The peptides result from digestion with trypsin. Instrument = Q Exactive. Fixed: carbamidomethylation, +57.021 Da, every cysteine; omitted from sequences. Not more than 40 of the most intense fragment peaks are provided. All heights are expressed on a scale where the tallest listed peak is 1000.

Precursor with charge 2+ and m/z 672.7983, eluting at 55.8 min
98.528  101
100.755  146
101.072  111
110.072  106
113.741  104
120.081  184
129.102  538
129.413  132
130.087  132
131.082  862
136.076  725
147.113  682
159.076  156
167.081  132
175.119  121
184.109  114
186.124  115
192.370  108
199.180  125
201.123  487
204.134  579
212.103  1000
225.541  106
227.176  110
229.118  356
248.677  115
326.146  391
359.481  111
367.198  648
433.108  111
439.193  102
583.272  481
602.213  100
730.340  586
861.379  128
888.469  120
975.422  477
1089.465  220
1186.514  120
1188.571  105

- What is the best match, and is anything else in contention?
  1. SAPNNMFSEYGK [confident, 99%]

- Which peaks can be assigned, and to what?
  120.081 [immonium F]; 129.102 [y_1-H2O]; 130.087 [y_1-NH3]; 131.082 [a_2]; 136.076 [immonium Y]; 147.113 [y_1]; 159.076 [b_2]; 184.109 [internal-PN-CO]; 186.124 [y_2-H2O]; 204.134 [y_2]; 212.103 [internal-PN]; 326.146 [internal-PNN]; 367.198 [y_3]; 583.272 [y_5]; 730.340 [y_6]; 861.379 [y_7]; 975.422 [y_8]; 1089.465 [y_9]; 1186.514 [y_10]

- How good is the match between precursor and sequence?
  +0.3 ppm, based on a calculated m/z of 672.7981.

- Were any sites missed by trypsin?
  Zero missed sites.

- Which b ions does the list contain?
  b2.